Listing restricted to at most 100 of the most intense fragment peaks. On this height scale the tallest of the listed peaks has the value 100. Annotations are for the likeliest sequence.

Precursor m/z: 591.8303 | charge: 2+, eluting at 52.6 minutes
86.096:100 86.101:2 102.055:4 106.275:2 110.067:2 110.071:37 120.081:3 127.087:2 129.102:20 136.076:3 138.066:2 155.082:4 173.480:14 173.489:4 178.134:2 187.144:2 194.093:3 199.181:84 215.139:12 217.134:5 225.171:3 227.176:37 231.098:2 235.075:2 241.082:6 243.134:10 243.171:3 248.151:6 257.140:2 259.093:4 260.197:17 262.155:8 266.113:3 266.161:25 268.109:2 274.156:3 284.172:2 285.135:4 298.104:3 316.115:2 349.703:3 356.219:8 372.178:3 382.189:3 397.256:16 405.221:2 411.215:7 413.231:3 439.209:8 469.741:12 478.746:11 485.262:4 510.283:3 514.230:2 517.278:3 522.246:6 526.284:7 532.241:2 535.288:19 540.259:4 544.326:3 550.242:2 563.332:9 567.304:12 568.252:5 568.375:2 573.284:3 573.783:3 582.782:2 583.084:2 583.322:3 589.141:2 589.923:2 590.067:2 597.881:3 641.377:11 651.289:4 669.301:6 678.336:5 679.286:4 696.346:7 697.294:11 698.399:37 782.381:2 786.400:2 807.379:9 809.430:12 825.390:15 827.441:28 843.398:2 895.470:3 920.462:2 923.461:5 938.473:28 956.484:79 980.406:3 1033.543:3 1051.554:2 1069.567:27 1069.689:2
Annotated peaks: 260.20 [y2+ +KI] | 397.26 [y3+ +H] | 544.33 [y4+ +F] | 641.38 [y5+ +P] | 698.40 [y6+ +G] | 349.70 [y6++] | 827.44 [y7+ +E] | 956.48 [y8+ +E] | 478.75 [y8++] | 1069.57 [y9+ +L] | 535.29 [y9++] | 227.18 [b2+ +IL] | 356.22 [b3+ +E] | 485.26 [b4+ +E] | 786.40 [b7+ +GPF] | 923.46 [b8+ +H] | 1051.55 [b9+ +K] | 526.28 [b9++] | 243.17 [y2-NH3+] | 809.43 [y7-H2O+] | 405.22 [y7-H2O++] | 938.47 [y8-H2O+] | 469.74 [y8-H2O++] | 1033.54 [b9-H2O+] | 517.28 [b9-H2O++] | 199.18 [a2+] | 895.47 [a8+] | 583.32 [prec-NH3++] | 127.09 [internal GP-CO] | 155.08 [internal GP] | 215.14 [internal LE-CO] | 231.10 [internal EE-CO] | 241.08 [internal EE-H2O] | 243.13 [internal LE] | 257.14 [internal FH-CO] | 259.09 [internal EE] | 266.16 [internal HK] | 285.14 [internal FH] | 298.10 [internal EEG-H2O] | 316.12 [internal EEG] | 372.18 [internal LEE] | 382.19 [internal PFH] | 413.23 [internal FHK] | 439.21 [internal GPFH] | 510.28 [internal PFHK] | 86.10 [immonium L/I] | 102.06 [immonium E] | 110.07 [immonium H] | 120.08 [immonium F]
Putative peptide: ILEEGPFHKI
Assignment confidence: 99%
Modifications: none
Molecular formula: C56H87N13O15
Calculated mass: 1181.6445 Da
Backbone bonds with an ion: 9 of 9
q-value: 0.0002
Taxon: Homo sapiens
Precursor neutral mass: 1181.646 Da
Residues the ladder does not order: none

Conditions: Derived from Homo sapiens. Experimental condition: run type: fraction series; strain: SK-N-MC expressing HLA-A*02:01; material: cells; health: Ewing sarcoma; treatment: interferon gamma; dose: 100 IU/mL; time: 24 h; extract: HLA class I peptides (bb7.2 immunoprecipitation); fraction: 1. The workflow contained no protease digestion step. Acquisition: HCD on Orbitrap Fusion.